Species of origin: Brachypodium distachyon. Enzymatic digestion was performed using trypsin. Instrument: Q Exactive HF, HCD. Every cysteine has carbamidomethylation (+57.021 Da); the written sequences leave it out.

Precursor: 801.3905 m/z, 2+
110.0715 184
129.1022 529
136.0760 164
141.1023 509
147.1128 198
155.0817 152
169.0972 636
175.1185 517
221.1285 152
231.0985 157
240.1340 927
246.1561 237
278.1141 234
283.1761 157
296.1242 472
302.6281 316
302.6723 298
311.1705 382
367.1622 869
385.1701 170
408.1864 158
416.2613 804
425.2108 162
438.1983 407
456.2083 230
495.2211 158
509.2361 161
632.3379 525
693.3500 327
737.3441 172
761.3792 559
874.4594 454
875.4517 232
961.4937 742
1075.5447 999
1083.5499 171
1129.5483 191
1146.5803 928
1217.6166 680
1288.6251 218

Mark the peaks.
175.1185 y1; 246.1561 y2; 416.2613 y4; 632.3379 y6; 761.3792 y7; 874.4594 y8; 961.4937 y9; 1075.5447 y10; 1146.5803 y11; 1217.6166 y12; 1288.6251 y13; 693.3500 y14^2+; 385.1701 b4; 456.2083 b5; 1129.5483 y11-NH3; 296.1242 b3-H2O; 367.1622 b4-H2O; 438.1983 b5-H2O; 509.2361 b6-H2O; 141.1023 internal PA-CO; 169.0972 internal PA; 231.0985 internal ET; 240.1340 internal PAA; 311.1705 internal PAAA; 425.2108 internal PAAAN

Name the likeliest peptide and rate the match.
ESPAAANSLETDGLAR
Confidence: firm
Alternative assignments: -

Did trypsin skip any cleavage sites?
None.